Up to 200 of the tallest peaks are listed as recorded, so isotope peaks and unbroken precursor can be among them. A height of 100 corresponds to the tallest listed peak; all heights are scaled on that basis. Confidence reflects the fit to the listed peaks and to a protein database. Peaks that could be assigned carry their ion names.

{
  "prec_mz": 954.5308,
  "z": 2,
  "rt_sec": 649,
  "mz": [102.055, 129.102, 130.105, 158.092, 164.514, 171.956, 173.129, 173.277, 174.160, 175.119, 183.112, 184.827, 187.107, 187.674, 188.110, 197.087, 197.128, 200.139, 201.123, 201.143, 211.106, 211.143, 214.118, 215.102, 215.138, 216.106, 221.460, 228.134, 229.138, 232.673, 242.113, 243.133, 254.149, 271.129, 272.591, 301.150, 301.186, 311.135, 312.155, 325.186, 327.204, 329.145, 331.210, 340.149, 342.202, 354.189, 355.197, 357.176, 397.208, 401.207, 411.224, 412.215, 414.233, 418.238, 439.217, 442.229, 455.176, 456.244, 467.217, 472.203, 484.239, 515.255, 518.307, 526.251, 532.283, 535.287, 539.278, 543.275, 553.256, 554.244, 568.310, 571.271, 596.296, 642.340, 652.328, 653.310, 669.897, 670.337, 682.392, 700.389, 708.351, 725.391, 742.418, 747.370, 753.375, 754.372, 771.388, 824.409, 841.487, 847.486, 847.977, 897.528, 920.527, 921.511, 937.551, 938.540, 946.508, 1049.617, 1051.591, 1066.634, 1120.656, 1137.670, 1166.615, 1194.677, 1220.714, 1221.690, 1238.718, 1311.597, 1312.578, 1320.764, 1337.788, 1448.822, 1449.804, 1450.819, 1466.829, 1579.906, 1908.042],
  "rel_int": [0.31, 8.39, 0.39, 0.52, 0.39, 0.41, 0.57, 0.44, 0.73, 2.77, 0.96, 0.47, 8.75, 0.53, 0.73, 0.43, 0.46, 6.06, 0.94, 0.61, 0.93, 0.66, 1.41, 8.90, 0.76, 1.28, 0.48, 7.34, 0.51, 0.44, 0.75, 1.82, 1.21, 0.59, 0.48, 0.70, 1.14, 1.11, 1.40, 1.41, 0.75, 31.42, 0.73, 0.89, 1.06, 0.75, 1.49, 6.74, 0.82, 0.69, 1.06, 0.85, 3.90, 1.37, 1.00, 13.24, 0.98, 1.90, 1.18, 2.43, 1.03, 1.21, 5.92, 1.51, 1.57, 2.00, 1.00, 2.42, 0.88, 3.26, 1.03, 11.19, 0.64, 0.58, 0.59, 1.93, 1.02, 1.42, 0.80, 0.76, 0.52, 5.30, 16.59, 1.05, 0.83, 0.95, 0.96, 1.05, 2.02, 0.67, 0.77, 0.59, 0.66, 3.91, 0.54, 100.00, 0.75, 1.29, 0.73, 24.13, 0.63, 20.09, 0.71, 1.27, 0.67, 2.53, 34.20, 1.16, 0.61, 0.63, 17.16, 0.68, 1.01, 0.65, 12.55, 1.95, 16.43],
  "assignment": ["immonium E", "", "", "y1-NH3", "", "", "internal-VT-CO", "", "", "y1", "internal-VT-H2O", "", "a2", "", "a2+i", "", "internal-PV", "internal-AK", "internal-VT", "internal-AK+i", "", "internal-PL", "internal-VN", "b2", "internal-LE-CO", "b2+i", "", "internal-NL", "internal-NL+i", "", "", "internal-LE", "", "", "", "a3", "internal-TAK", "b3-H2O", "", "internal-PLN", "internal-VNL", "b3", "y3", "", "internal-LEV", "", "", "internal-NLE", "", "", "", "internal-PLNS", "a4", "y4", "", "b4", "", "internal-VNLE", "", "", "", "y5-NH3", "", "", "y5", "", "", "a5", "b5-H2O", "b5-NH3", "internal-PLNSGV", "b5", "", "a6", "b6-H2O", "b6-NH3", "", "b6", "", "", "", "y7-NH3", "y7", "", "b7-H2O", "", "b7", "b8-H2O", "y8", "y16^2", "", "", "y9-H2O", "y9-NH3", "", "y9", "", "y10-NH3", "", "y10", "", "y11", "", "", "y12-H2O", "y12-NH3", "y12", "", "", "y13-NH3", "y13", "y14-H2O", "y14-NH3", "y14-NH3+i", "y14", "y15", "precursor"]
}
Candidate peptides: {"DVNLEVTAKPVPLNSGVR": 0.99}
Modified residues: none | Chemical formula: C83H142N24O27 | Calculated mass: 1907.0476 Da | Error: -0.3 ppm | Share of listed intensity explained: 88% | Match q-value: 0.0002 | Precursor neutral mass: 1907.047 Da

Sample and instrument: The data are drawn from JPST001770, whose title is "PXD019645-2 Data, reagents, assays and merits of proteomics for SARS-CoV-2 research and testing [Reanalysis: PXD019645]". Protein cleavage by trypsin. Spectra from Orbitrap Fusion Lumos.